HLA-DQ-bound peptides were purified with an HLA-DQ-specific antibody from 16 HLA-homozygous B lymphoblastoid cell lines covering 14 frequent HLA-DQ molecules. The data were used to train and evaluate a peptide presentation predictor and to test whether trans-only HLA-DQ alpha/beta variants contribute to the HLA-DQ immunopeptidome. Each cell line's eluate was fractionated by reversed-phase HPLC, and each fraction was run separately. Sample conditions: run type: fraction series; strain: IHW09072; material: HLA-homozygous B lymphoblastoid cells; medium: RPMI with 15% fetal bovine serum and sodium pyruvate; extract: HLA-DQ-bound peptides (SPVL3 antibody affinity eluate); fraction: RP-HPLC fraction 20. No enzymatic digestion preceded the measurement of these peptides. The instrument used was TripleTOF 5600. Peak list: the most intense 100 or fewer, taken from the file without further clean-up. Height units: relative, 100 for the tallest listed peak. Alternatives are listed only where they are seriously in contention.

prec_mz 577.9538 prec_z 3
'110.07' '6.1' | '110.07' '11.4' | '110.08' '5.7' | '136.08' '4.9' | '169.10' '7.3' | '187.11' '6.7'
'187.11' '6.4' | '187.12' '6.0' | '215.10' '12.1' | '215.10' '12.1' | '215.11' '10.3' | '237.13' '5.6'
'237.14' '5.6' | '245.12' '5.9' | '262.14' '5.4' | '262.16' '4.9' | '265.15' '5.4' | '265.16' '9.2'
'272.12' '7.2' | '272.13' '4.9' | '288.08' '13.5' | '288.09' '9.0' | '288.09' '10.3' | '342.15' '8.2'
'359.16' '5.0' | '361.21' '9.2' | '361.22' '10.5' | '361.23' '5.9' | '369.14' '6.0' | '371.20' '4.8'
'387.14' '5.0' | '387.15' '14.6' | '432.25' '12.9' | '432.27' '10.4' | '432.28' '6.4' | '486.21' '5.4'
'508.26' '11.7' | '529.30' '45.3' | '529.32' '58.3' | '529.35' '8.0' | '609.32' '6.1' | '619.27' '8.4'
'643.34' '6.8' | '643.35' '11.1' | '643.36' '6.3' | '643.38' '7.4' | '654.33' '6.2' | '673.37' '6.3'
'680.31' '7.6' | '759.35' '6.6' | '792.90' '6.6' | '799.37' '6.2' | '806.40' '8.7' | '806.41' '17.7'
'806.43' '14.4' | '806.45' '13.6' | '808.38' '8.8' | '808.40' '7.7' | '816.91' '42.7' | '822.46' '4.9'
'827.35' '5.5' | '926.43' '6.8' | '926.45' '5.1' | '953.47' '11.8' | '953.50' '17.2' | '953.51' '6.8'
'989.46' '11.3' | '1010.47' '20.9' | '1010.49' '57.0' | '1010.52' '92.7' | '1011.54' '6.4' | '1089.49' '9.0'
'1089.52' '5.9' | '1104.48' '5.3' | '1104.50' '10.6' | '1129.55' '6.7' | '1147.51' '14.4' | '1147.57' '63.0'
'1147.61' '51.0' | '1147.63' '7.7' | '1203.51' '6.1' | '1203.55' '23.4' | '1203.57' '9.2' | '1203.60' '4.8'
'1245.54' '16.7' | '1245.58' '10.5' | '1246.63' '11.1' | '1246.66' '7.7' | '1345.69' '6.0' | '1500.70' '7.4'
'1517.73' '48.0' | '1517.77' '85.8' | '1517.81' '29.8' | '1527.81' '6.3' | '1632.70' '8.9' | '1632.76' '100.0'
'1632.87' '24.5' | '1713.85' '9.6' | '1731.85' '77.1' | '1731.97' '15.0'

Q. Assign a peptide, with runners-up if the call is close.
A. VDGDVVHGFYNPAVSR
Probability: 0.99

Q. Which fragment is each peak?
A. 262.16: y2+ +SR; 361.22: y3+ +V; 432.25: y4+ +A; 529.30: y5+ +P; 265.15: y5++; 643.35: y6+ +N; 806.41: y7+ +Y; 953.47: y8+ +F; 1010.52: y9+ +G; 1147.57: y10+ +H; 1246.63: y11+ +V; 1345.69: y12+ +V; 673.37: y12++; 1517.73: y14+ +GD; 759.35: y14++; 1632.76: y15+ +D; 816.91: y15++; 215.10: b2+ +VD; 272.12: b3+ +G; 387.15: b4+ +D; 486.21: b5+ +V; 926.43: b9+; 1089.49: b10+ +Y; 1203.55: b11+ +N; 245.12: y2-NH3+; 1129.55: y10-H2O+; 1500.70: y14-NH3+; 808.38: y15-NH3++; 369.14: b4-H2O+; 187.11: a2+; 1731.85: p+; 169.10: internal PA; 237.13: internal VH; 288.08: internal DGD; 342.15: internal HGF; 110.07: immonium H; 136.08: immonium Y

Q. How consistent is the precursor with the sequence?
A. The mass error is +1.1 ppm, as the calculated m/z is 577.9532.

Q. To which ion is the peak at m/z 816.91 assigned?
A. The signal at m/z 816.91 is annotated y15++: the last 15 residues (DGDVVHGFYNPAVSR), charge 2+.

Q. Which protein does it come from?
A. Calcium-transporting ATPase type 2C member 1 (ATP2C1, P98194), residues 388 to 403.